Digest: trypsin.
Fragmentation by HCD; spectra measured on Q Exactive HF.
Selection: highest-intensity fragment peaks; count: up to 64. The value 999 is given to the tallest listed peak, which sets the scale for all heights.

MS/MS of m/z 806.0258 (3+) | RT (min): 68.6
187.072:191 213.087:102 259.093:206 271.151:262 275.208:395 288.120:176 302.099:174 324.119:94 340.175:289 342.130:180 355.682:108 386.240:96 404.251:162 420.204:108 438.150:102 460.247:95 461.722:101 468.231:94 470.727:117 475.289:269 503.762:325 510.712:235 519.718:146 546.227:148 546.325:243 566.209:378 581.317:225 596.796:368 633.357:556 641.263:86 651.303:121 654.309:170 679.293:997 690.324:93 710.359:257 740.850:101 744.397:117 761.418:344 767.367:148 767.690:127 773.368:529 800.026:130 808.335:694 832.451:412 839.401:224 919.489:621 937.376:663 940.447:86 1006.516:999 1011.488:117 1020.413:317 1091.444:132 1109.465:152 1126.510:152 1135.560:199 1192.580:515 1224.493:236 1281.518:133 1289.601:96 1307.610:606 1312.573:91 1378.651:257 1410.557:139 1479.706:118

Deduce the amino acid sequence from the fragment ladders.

Precursor m/z 806.0258 at 3+ works out to 2415.056 Da neutral mass.

The y ladder begins at 19.018 (water plus a proton) and is read from the C-terminus:
y2 275.208: +256.190 = tentatively K + K
y3 404.251: +129.043 = E
y4 475.289: +71.038 = A
y5 546.325: +71.036 = A
y6 633.357: +87.032 = S
y7 761.418: +128.061 = Q
y8 832.451: +71.033 = A
y9 919.489: +87.038 = S
y10 1006.516: +87.027 = S
y11 1135.560: +129.044 = E
y12 1192.580: +57.020 = G
y13 1307.610: +115.030 = D
y14 1378.651: +71.041 = A
y15 1479.706: +101.055 = T
Last y ion to MH+: 936.36 = a gap, not read here

Take a proton (1.007) as the start and read the b series from the N-terminus:
b2 271.151: +270.144 = perhaps N + R (order unknown)
b3 438.150: +166.999 = S(+79.97)
b(n) 566.209: +128.059 = perhaps Q, or A + G (order unknown)
b(n) 679.293: +113.084 = L/I
b(n) 808.335: +129.042 = E
b(n) 937.376: +129.041 = E
b(n) 1109.465: +172.089 = perhaps A + T (order unknown)
b(n) 1224.493: +115.028 = D
b(n) 1281.518: +57.025 = G
b(n) 1410.557: +129.039 = E

So far the sequence reads [270.144]S(ph)[128.059]LEETADGESSAQSAAE[256.190], with masses in place of the unread parts. L is written for L/I.

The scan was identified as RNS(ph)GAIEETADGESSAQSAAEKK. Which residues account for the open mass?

270.144 Da is RN, whose residues add up to 270.144.
128.059 Da is GA, whose residues add up to 128.059.
256.190 Da is KK, whose residues add up to 256.190.
Calculated mass 2415.055 Da; observed 2415.056 Da.

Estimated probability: 0.99
Ions assigned: y10 (1006.516) | b6 (679.293) | b7 (808.335) | b8 (937.376) | y9 (919.489) | y13 (1307.610) | y6 (633.357) | precursor-H3PO4(3+) (773.368) | y12 (1192.580) | y8 (832.451) | y2 (275.208) | b5 (566.209) | y12(2+) (596.796) | y7 (761.418) | y10(2+) (503.762) | b9-H2O (1020.413) | b3-H3PO4 (340.175) | y4 (475.289) | b2 (271.151) | b7-H3PO4 (710.359) | y14 (1378.651) | y5 (546.325) | b11 (1224.493) | b9-H2O(2+) (510.712) | b6-H3PO4 (581.317) | b8-H3PO4 (839.401) | int EE (259.093) | y11 (1135.560) | int AD (187.072) | int TAD (288.120) | int DGE (302.099) | y13(2+) (654.309) | y3 (404.251) | b11-H3PO4 (1126.510) | b10 (1109.465) | b10-H2O(2+) (546.227) | b9(2+) (519.718) | b13 (1410.557) | b12 (1281.518) | b10-H2O (1091.444) | precursor-H2O(3+) (800.026) | a6 (651.303) | y15 (1479.706) | y7-NH3 (744.397) | b9-H3PO4(2+) (470.727) | b10-H3PO4 (1011.488) | b7-H3PO4(2+) (355.682) | b8-H3PO4(2+) (420.204) | b3 (438.150) | y3-H2O (386.240) | y13-H2O (1289.601) | y9(2+) (460.247) | b5-H3PO4 (468.231) | b13-H3PO4 (1312.573) | b9-H3PO4 (940.447) | b12(2+) (641.263)